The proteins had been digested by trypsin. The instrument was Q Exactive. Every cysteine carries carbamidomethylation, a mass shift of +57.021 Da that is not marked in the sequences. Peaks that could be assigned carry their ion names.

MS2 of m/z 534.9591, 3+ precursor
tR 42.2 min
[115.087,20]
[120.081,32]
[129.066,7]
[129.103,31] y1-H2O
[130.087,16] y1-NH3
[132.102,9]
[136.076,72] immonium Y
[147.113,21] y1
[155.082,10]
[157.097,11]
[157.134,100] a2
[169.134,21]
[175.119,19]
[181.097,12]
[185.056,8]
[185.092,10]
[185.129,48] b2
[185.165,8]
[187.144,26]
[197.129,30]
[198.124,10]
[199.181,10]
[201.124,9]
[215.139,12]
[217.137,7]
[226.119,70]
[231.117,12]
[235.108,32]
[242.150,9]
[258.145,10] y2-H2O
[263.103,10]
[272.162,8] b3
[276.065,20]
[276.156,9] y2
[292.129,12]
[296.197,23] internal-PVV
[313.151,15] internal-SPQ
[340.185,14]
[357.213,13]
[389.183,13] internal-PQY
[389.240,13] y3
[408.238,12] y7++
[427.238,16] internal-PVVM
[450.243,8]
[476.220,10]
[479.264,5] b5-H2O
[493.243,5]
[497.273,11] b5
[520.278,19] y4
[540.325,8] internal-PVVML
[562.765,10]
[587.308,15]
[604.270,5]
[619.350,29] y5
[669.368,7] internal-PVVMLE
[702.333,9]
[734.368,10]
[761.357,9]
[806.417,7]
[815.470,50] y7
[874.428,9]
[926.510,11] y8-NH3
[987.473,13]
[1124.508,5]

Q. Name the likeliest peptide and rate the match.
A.
1) AISPQYQPVVMLEK, probability 99%